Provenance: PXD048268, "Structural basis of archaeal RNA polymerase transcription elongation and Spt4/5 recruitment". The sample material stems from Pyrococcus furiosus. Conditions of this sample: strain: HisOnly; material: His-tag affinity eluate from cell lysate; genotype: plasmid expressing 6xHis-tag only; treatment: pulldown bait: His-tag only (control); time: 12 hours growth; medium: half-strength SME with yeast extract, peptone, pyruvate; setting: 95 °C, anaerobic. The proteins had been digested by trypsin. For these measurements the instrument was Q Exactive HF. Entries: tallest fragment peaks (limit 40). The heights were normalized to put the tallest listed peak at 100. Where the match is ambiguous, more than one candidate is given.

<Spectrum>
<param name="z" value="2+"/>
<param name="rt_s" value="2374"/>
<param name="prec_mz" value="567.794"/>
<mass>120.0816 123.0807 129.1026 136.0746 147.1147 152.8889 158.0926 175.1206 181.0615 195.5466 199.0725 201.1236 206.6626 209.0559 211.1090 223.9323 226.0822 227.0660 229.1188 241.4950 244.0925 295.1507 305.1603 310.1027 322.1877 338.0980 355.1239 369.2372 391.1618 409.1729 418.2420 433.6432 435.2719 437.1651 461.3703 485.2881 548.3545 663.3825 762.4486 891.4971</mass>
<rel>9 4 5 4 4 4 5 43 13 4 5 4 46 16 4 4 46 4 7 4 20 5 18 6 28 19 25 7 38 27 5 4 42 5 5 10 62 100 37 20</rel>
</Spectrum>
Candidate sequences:
* ENEVDILFR (confidence 99%)
Calculated mass: 1133.5717 Da
Share of listed intensity explained: 67%
Bonds covered: 7 of 8
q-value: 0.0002
Residues whose order the peaks leave open: E1-N2
Labelled peaks:
mz,ion
663.3825,y5
548.3545,y4
226.0822,b2-H2O
175.1206,y1
435.2719,y3
762.4486,y6
322.1877,y2
355.1239,b3-H2O
244.0925,b2
891.4971,y7
305.1603,y2-NH3
120.0816,imm(F)
229.1188,int(EV)
418.2420,y3-NH3
158.0926,y1-NH3
227.0660,b2-NH3
211.1090,int(EV-H2O)
201.1236,int(EV-CO)